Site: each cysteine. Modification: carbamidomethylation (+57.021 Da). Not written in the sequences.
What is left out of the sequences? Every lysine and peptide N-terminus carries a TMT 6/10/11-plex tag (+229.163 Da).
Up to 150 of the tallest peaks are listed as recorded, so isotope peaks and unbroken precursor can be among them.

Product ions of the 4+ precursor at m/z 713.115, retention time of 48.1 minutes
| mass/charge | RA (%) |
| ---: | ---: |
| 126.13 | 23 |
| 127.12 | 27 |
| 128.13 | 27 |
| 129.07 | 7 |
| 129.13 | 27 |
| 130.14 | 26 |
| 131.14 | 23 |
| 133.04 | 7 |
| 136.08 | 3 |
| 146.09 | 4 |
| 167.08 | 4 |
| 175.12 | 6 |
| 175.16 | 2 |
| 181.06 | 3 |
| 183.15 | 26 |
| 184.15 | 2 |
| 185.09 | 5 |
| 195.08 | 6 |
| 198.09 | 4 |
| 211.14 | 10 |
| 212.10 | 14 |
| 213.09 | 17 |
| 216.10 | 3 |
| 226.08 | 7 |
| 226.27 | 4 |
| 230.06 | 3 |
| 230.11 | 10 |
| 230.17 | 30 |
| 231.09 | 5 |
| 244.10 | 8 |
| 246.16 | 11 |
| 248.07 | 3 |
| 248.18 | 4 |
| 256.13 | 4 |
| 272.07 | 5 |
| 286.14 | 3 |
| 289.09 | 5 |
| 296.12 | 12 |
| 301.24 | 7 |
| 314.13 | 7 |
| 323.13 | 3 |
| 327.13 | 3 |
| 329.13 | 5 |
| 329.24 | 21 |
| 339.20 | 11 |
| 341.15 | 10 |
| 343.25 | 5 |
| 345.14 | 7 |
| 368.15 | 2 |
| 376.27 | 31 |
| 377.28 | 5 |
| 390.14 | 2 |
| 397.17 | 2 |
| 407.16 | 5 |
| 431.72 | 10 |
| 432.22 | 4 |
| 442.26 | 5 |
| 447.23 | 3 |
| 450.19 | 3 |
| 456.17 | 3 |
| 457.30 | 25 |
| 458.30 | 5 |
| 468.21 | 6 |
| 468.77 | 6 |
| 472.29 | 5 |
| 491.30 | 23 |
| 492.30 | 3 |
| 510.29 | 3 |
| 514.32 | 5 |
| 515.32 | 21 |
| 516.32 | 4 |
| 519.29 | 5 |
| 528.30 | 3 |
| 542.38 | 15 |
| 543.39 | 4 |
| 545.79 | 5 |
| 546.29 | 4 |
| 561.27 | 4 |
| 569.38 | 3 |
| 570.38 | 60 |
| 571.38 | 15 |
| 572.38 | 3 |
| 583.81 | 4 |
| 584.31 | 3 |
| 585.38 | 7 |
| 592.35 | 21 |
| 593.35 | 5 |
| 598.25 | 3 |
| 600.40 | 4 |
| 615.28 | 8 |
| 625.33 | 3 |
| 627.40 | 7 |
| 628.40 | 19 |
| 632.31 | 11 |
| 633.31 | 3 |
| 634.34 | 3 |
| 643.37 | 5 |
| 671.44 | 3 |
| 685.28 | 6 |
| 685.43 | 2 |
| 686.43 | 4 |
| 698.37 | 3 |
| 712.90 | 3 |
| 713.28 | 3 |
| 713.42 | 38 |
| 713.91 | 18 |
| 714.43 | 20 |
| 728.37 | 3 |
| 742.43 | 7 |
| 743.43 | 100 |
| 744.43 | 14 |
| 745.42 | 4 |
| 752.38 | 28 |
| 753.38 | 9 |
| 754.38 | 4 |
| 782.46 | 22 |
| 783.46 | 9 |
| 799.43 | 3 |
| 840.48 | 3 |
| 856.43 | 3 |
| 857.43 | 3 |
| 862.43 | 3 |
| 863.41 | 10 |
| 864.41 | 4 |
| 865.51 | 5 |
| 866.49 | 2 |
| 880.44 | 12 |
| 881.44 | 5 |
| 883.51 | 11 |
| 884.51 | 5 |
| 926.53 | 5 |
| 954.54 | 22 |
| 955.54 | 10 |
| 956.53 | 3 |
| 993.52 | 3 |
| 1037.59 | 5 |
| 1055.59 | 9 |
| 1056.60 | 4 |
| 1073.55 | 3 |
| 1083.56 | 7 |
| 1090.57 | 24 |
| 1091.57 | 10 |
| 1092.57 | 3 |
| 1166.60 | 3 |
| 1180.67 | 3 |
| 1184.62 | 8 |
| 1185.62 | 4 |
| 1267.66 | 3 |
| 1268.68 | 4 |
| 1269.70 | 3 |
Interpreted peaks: 376.27 is y1, 491.30 is y2, 246.16 is y2^2+, 592.35 is y3, 752.38 is y4, 880.44 is y5, 993.52 is y6, 1090.57 is y7, 545.79 is y7^2+, 343.25 is b1, 457.30 is b2, 570.38 is b3, 782.46 is b5, 883.51 is b6, 954.54 is b7, 1055.59 is b8, 1184.62 is b9, 862.43 is y5-H2O, 863.41 is y5-NH3, 431.72 is y5-H2O^2+, 1073.55 is y7-NH3, 866.49 is b6-NH3, 1037.59 is b8-H2O, 1267.66 is b10-H2O, 542.38 is a3, 296.12 is internal PDT-H2O, 314.13 is internal PDT, 339.20 is internal PIQ, 390.14 is internal TQC, 133.04 is C(cam) immonium, 230.17 is cleaved tag, 126.13 is reporter ion, 127.12 is reporter ion, 128.13 is reporter ion, 129.13 is reporter ion, 130.14 is reporter ion, 131.14 is reporter ion, 377.28 is y1 13C, 432.22 is y5-H2O^2+ 13C, 458.30 is b2 13C, 492.30 is y2 13C, 546.29 is y7^2+ 13C, 571.38 is b3 13C, 572.38 is b3 13C2, 593.35 is y3 13C, 753.38 is y4 13C, 754.38 is y4 13C2, 783.46 is b5 13C, 864.41 is y5-NH3 13C, 884.51 is b6 13C, 955.54 is b7 13C, 1091.57 is y7 13C, 1092.57 is y7 13C2
Match: LNIPDTATETQCSVPIQCTDK
ID confidence: high
Other possibilities: none in contention
PTMs: only the fixed ones; Elemental formula: C114[13C]8H203N29[15N]2O42S2; Explained intensity: 50%; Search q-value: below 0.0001; Protein's organism: Homo sapiens; Residues the ladder does not order: P4-D5, T10-V14

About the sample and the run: Sample from Homo sapiens. Proteolysis: trypsin. The measurements used Orbitrap Fusion as the mass spectrometer and HCD for fragmentation.